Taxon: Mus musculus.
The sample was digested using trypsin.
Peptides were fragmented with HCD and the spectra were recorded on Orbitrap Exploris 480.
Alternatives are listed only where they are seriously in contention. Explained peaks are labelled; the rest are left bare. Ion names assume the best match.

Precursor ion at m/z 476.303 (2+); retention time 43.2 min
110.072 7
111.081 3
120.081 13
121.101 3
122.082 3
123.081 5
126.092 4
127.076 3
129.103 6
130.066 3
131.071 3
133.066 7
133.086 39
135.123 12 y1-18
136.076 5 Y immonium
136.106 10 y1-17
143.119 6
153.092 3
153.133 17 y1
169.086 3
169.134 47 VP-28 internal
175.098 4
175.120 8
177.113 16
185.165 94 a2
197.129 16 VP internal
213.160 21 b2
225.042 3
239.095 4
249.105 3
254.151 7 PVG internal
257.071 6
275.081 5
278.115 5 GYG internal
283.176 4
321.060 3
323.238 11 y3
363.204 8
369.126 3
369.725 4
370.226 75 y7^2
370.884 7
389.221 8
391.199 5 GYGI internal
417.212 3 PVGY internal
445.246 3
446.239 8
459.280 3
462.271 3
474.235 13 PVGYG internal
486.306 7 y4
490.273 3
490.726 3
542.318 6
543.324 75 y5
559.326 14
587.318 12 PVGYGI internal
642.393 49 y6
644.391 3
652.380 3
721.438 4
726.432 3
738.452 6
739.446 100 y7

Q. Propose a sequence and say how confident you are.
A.
* LVPVGYGIK(+6) - 0.99

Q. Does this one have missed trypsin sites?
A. Missed cleavages: none.

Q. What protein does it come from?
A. Elongation factor 1-beta (Eef1b, O70251), residues 177 to 185 (not unique: other genes encoding it, 1).

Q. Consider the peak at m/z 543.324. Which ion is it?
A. The signal at m/z 543.324 corresponds to y5, namely the last 5 residues (GYGIK), charge 1+.

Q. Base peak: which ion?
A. m/z 739.446 is assigned as y7, that is, the last 7 residues (PVGYGIK), charge 1+.